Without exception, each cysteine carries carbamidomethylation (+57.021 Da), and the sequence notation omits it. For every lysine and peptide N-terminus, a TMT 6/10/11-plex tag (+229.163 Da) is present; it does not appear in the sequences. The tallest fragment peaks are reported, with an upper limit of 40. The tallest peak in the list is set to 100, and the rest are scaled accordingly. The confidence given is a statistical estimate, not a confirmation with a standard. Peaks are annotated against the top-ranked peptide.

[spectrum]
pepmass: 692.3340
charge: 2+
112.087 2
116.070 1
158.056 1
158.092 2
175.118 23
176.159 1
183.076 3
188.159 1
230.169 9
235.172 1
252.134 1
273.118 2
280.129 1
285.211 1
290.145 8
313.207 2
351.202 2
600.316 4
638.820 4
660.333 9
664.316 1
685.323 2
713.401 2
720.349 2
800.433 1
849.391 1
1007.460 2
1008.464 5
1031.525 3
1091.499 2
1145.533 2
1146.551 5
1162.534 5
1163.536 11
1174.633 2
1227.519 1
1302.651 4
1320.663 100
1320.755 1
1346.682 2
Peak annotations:
y1+: 175.118
y2+: 290.145
y6+: 720.349
y7+: 849.391
y9+: 1007.460
b4+: 664.316
y1-NH3+: 158.092
y2-NH3+: 273.118
b4-CH4SO+: 600.316
b5-CH4SO+: 713.401
b6-CH4SO+: 800.433
parent-CH4SO++: 660.333
imm. R-NH3: 112.087
tag ion: 230.169
Leading candidate: M(+15.99)GTELSTEDR - 0.99
Modified residues: oxidation on M1
Calculated mass: 1382.6550 Da
Precursor error: -1.2 ppm
Intensity explained: 29%
Backbone bonds with an ion: 5 of 9
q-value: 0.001
Source protein: 14-3-3 domain-containing protein (NEMVEDRAFT_v1g104509, A7S4S2)
Species: Nematostella vectensis
Observed mass: 1382.653 Da

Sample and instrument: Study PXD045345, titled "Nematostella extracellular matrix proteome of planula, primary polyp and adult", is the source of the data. Derived from Nematostella vectensis. Conditions of this sample: material: decellularized mesoglea (extracellular matrix). Proteins were cut into peptides with trypsin. Instrument used: Q Exactive.